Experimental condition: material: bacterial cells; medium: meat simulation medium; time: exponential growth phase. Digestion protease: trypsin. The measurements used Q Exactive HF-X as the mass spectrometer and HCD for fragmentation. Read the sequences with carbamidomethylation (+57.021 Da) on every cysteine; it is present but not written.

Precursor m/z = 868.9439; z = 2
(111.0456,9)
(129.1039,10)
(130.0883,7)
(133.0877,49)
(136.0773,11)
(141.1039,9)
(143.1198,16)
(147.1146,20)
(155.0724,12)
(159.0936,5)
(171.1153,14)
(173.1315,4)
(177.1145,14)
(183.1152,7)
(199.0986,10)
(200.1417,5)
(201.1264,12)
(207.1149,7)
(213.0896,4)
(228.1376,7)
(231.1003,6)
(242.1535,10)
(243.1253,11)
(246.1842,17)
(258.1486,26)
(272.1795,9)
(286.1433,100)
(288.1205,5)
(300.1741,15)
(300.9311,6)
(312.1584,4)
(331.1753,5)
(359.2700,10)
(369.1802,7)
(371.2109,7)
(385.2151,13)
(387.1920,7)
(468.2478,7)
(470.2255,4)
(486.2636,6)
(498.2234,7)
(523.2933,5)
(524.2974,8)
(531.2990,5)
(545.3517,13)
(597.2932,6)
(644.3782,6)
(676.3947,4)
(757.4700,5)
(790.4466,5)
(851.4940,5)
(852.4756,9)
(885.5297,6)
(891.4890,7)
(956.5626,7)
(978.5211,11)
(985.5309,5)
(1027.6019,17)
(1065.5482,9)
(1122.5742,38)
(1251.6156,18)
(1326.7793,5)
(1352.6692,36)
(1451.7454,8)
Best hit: DGIVTEGSSTNMWIVK
Reliability: 0.99
Mass error: +16.2 ppm
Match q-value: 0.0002
Order not shown by the fragments: D1-I3, T10-N11
Peak annotations:
* 129.1039 = y1-H2O
* 130.0883 = y1-NH3
* 143.1198 = internal GI-CO
* 147.1146 = y1
* 159.0936 = Imm-W
* 171.1153 = internal GI
* 173.1315 = internal VT-CO
* 183.1152 = internal VT-H2O
* 201.1264 = internal VT
* 213.0896 = internal TE-H2O
* 231.1003 = internal TE
* 246.1842 = y2
* 258.1486 = a3
* 272.1795 = internal WI-CO
* 286.1433 = b3
* 288.1205 = internal TEG
* 300.1741 = internal WI
* 359.2700 = y3
* 385.2151 = b4
* 387.1920 = internal VTEG
* 468.2478 = b5-H2O
* 486.2636 = b5
* 545.3517 = y4
* 597.2932 = b6-H2O
* 676.3947 = y5
* 891.4890 = y7
* 978.5211 = y8
* 1065.5482 = y9
* 1122.5742 = y10
* 1251.6156 = y11
* 1352.6692 = y12
* 1451.7454 = y13